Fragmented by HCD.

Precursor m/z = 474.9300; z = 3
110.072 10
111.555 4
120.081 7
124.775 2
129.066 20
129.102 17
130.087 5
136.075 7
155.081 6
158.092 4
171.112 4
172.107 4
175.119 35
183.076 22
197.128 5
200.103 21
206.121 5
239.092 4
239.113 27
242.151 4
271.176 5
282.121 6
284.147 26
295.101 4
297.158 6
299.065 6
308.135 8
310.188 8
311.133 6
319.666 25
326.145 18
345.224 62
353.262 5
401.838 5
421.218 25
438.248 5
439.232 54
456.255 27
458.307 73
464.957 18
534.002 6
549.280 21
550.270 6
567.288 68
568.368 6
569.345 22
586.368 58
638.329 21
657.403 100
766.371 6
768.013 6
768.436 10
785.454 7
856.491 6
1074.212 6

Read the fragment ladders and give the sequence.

Precursor m/z 474.9300 at 3+ works out to 1421.768 Da neutral mass.

y series, read from the C-terminus, beginning at water plus a proton (19.018):
y1 175.119: +156.101 = R
y3 345.224: +170.105 = a gap, perhaps A + V, or G + L/I
y4 458.307: +113.083 = L/I
y5 586.368: +128.061 = Q
y6 657.403: +71.035 = A
y7 785.454: +128.051 = Q
y8 856.491: +71.037 = A
The whole peptide (MH+) lies 566.28 above the last y ion, matching an unassigned stretch

b ladder, read from the N-terminal end, beginning with a proton (1.007):
b2 239.113: +238.106 = a gap, perhaps H + T
b3 326.145: +87.032 = S
b4 439.232: +113.087 = L/I
b5 567.288: +128.056 = Q
b6 638.329: +71.041 = A

Together the steps give <gap 238.106>SLQAQAQL<gap 170.105>R, with each open stretch written as its mass. Any L could be I.

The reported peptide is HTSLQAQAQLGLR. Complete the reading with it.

238.106 Da is HT, whose residues add up to 238.107.
170.105 Da is GL, whose residues add up to 170.106.
Its calculated mass is 1421.774 Da, and the precursor gives 1421.768.

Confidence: high, 99%
Peaks accounted for:
110.072	Imm-H
158.092	y1-NH3
171.112	int(LG)
172.107	int(QA-CO)
175.119	y1
200.103	int(QA)
239.113	b2
242.151	int(LQ)
271.176	y2-NH3
284.147	b5++
308.135	b3-H2O
319.666	b6++
326.145	b3
345.224	y3
421.218	b4-H2O
439.232	b4
458.307	y4
549.280	b5-H2O
567.288	b5
569.345	y5-NH3
586.368	y5
638.329	b6
657.403	y6
768.436	y7-NH3
785.454	y7
856.491	y8